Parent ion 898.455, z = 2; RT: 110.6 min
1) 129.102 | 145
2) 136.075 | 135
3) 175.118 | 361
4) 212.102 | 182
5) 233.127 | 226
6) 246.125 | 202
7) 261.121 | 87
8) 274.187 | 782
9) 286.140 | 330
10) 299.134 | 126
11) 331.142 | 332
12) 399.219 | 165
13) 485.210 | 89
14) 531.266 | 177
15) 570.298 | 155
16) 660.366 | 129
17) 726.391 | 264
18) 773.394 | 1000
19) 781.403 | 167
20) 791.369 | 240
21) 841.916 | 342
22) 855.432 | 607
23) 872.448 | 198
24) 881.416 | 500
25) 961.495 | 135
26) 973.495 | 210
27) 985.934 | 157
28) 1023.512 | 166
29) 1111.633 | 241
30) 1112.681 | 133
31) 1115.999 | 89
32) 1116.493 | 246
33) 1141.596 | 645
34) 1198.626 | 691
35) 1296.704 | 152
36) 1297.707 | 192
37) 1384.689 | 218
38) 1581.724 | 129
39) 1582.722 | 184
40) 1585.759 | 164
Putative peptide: LPGGSWGPATVPWTDVR
Posterior probability: 90%
Mods: none
Elemental formula: C83H122N22O23
Monoisotopic mass: 1794.9053 Da
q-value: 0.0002
Source protein: C2 domain-containing protein (NEMVEDRAFT_v1g50268, A7SHC0)
Species: Nematostella vectensis
Observed mass: 1794.895 Da
Labelled peaks:
y1: 175.118
y2: 274.187
y6: 773.394
y7: 872.448
y8: 973.495
y10: 1141.596
y11: 1198.626
y12: 1384.689
y15: 1585.759
y16^2: 841.916
b11: 1023.512
y7-NH3: 855.432
internal PGG: 212.102
internal PGGS: 299.134
internal GSW: 331.142
internal PGGSW: 485.210

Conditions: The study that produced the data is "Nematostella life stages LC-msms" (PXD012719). Derived from Nematostella vectensis. Enzyme: trypsin. Mass spectrometer: Q Exactive. Fragmentation method: HCD.